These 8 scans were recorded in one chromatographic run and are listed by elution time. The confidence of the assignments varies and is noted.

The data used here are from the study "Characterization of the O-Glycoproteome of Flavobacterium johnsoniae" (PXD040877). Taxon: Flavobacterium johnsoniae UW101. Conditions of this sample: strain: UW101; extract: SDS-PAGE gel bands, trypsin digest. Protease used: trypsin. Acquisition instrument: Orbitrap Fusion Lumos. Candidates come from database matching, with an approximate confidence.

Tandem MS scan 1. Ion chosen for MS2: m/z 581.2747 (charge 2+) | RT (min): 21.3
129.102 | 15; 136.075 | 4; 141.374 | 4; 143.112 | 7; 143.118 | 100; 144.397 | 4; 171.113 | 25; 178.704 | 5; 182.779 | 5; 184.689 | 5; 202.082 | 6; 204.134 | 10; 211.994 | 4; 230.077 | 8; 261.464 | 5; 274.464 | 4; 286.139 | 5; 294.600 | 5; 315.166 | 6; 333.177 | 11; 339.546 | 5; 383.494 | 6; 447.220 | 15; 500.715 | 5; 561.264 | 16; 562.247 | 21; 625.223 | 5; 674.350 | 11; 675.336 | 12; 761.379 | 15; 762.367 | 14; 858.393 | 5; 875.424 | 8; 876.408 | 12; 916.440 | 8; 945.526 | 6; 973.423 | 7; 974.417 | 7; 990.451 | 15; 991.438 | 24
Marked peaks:
y1-H2O: 129.102
a2: 143.118
b2: 171.113
y2: 204.134
b3: 286.139
y3-H2O: 315.166
y3: 333.177
y4: 447.220
y5: 561.264
y6: 674.350
y7: 761.379
y8-H2O: 858.393
y8: 876.408
y9-H2O: 973.423
y9-NH3: 974.417
y9: 991.438
Best match: GIDN(+0.98)SINNEGK, 60% / GIDNSIN(+0.98)NEGK, 35%
These differ only in where the modification sits.

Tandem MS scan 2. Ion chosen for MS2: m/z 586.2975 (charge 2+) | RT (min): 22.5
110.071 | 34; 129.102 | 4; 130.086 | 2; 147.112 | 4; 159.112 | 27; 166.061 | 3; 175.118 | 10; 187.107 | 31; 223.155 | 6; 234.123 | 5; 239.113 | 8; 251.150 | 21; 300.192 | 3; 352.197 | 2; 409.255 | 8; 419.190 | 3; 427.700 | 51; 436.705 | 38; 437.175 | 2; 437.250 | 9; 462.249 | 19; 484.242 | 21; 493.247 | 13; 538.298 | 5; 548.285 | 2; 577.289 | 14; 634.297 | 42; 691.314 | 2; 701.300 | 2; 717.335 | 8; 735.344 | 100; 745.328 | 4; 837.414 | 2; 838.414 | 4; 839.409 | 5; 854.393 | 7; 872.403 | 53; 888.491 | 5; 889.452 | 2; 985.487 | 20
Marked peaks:
immonium H: 110.071
a2: 159.112
y1: 175.118
b2: 187.107
internal LH-CO: 223.155
internal HT: 239.113
internal LH: 251.150
b3: 300.192
internal LHT: 352.197
a4: 409.255
y7-H2O^2: 427.700
y7^2: 436.705
b4: 437.250
y3: 462.249
y8-H2O^2: 484.242
y8^2: 493.247
b5: 538.298
prec-H2O^2: 577.289
y5: 634.297
y6-H2O: 717.335
y6: 735.344
y7-H2O: 854.393
y7: 872.403
y8: 985.487
Best match: SVLHTGDC(+71.04)LR, 75%

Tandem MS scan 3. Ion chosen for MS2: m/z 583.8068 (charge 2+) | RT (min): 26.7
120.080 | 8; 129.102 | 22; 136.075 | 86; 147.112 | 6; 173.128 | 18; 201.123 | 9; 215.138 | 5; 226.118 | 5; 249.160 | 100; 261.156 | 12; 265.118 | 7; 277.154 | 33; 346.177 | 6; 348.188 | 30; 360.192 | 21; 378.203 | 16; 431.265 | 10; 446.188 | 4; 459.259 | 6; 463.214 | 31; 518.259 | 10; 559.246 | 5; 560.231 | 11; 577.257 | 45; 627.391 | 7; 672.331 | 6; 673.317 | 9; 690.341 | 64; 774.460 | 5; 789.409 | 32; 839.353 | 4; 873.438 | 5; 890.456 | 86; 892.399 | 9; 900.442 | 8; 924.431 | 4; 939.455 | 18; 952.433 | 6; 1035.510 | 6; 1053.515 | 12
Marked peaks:
y1-H2O: 129.102
immonium Y: 136.075
y1: 147.112
internal TV-CO: 173.128
internal TV: 201.123
a2: 249.160
y2: 261.156
internal YT: 265.118
b2: 277.154
y3: 348.188
b3-H2O: 360.192
b3: 378.203
y4-NH3: 446.188
b4-H2O: 459.259
y4: 463.214
y9-H2O^2: 518.259
y5-H2O: 559.246
y5-NH3: 560.231
y5: 577.257
y6-H2O: 672.331
y6-NH3: 673.317
y6: 690.341
y7: 789.409
y8-NH3: 873.438
y8: 890.456
y9-H2O: 1035.510
y9: 1053.515
Best match: LYTVINN(+0.98)SNK, 98%
Calculated monoisotopic mass: 1165.5979 Da | Error: +1.0 ppm | Share of listed intensity explained: 88% | Cleavages seen: 9 of 9 | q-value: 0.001

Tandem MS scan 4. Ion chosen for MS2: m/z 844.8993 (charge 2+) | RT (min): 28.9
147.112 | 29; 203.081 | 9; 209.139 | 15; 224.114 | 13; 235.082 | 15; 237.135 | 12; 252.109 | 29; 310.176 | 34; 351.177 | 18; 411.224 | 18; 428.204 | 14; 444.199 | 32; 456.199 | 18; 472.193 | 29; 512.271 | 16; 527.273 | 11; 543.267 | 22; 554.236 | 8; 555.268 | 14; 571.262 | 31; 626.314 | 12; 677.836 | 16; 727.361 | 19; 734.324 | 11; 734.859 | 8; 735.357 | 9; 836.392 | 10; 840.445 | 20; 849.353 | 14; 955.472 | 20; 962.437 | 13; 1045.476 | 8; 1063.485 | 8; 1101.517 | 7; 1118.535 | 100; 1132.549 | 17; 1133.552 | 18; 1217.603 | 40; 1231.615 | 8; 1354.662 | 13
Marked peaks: -
Best match: no reliable match

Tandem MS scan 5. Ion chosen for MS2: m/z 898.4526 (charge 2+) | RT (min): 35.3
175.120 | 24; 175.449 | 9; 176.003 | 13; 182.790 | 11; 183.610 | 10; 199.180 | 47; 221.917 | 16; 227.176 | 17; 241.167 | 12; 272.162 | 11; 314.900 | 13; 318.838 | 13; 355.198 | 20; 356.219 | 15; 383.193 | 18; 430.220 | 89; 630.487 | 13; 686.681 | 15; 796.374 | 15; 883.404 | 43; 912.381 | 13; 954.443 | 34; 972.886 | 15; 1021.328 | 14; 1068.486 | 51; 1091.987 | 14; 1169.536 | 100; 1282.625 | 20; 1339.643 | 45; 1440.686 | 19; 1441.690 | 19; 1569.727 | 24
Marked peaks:
y1: 175.120
a2: 199.180
b2: 227.176
internal TGI: 272.162
b3: 356.219
y3-H2O: 430.220
y6: 796.374
y7: 883.404
y8: 954.443
y9: 1068.486
y10: 1169.536
y11: 1282.625
y12: 1339.643
y13: 1440.686
y13 M+1: 1441.690
y14: 1569.727
Best match: LIETGITNASSFNW(+15.99)AR, 70%

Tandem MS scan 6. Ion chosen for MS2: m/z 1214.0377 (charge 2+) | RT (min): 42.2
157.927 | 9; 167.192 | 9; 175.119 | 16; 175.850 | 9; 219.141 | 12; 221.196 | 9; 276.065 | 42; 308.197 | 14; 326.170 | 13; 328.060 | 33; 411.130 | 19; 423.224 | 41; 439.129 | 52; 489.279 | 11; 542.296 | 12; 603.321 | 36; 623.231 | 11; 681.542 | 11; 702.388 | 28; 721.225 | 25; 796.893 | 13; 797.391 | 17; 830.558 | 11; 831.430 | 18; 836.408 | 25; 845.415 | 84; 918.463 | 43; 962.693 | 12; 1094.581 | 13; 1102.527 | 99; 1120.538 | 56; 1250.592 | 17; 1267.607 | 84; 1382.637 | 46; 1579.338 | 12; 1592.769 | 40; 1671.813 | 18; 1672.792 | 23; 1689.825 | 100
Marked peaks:
y1: 175.119
b2: 276.065
internal PPL: 308.197
internal PLD: 326.170
a3: 411.130
internal PPLD: 423.224
b3: 439.129
y4: 489.279
y5: 603.321
y6: 702.388
b6-NH3: 721.225
y13^2: 796.893
y13^2 M+1: 797.391
y7: 831.430
y14-H2O^2: 836.408
y14^2: 845.415
y8: 918.463
y9-H2O: 1102.527
y9: 1120.538
y10: 1267.607
y11: 1382.637
y13: 1592.769
y14-H2O: 1671.813
y14-NH3: 1672.792
y14: 1689.825
Best match: C(+57.02)DYANNPPLDFW(+15.99)SEVNSNLR, 90%
Calculated monoisotopic mass: 2426.0597 Da | Error: +0.5 ppm | Share of listed intensity explained: 84% | Cleavages seen: 13 of 19 | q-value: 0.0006

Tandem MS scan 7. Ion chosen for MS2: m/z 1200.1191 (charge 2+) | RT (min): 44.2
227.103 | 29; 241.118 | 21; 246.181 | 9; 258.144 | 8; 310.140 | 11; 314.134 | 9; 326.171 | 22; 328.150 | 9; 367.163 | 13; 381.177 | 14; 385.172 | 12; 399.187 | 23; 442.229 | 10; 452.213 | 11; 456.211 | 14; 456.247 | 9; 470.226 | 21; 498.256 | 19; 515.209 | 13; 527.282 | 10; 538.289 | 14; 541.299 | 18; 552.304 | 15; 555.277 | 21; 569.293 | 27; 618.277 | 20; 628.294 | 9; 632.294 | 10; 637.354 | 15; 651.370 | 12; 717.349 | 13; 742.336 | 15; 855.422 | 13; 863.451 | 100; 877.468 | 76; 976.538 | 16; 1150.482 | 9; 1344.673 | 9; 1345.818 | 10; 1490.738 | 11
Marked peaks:
y2: 246.181
internal SAV: 258.144
internal PE(+14.02)S-H2O: 310.140
internal PEV: 326.171
internal PE(+14.02)S: 328.150
b4-H2O: 381.177
b4: 399.187
a5: 442.229
b5-H2O: 452.213
internal INID: 456.247
b5: 470.226
internal PE(+14.02)SAV: 498.256
y4: 538.289
a6: 541.299
b6: 569.293
internal PEVYE: 618.277
y5: 637.354
internal PEVYEV: 717.349
y7: 863.451
y8: 976.538
y13: 1490.738
Best match: APE(+14.02)SAVINIDGENVIPEVYEVK, 35%

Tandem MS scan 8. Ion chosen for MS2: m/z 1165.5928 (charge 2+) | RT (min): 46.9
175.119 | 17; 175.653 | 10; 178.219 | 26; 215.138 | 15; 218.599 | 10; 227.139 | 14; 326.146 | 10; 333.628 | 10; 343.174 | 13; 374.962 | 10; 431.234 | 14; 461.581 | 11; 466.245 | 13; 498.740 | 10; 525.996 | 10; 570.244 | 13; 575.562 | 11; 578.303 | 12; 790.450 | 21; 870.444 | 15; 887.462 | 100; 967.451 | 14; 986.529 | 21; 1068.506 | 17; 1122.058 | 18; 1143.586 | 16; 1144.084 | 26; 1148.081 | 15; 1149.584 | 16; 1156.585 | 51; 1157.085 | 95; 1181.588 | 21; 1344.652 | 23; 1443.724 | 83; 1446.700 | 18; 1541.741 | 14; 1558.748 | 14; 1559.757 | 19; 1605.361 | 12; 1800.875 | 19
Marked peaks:
y1: 175.119
internal LT: 215.138
b2: 227.139
y3-NH3: 343.174
y4: 431.234
y5: 578.303
b7: 887.462
y9: 967.451
b8: 986.529
y10: 1068.506
b9: 1149.584
prec-H2O^2: 1156.585
prec-NH3^2: 1157.085
y11: 1181.588
y12: 1344.652
y13: 1443.724
y14: 1558.748
y14 M+1: 1559.757
y16: 1800.875
Best match: (+42.01)-IAFRLEDVYLTSNSTFANAR, 85%
Calculated monoisotopic mass: 2329.1703 Da | Error: +0.3 ppm | Share of listed intensity explained: 66% | Cleavages seen: 11 of 19 | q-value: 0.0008